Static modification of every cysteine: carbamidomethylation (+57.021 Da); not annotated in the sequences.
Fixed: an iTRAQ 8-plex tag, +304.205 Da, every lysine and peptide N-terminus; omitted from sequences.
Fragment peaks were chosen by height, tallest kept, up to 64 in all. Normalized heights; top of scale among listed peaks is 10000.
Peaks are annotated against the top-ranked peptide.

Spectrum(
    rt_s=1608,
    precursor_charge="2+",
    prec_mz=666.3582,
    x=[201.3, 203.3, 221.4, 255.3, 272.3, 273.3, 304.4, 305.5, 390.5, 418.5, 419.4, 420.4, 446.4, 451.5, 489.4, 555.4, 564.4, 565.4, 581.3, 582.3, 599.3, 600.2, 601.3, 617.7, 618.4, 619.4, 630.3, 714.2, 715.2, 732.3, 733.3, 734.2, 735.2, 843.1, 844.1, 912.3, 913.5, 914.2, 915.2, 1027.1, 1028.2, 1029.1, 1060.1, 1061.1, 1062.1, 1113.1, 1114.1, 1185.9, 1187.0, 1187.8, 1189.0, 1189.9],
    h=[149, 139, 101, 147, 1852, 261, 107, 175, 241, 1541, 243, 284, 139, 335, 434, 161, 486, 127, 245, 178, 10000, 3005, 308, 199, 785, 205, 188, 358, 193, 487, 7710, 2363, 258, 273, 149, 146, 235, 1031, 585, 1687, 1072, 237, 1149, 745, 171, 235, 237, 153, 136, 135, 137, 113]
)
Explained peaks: y2 272.3, y5 599.3, y6 714.2, y7 843.1, y8 914.2, b1 418.5, b2 489.4, b3 618.4, b4 733.3, y5-18 581.3, b6-18 913.5, b1 isotope 419.4, y5 isotope 600.2, b3 isotope 619.4, b4 isotope 734.2, y7 isotope 844.1, y8 isotope 915.2
Top candidate: LAEDPTEPR, secure, 99%
PTMs: only the fixed ones
Molecular formula: C50[13C]7H94N15[15N]O20
Precursor error: -1.3 ppm
Observed mass: 1330.702 Da
Residues whose order the peaks leave open: P5-E7, P8-R9

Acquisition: The origin of the sample is Rattus rattus. The sample: material: INS-1E insulinoma cells; strain: INS-1E. Proteins were subjected to digestion with trypsin. Instrument: LTQ Orbitrap Velos (fragmentation by CID). Fragments were measured at unit resolution, so match them within 0.5 m/z.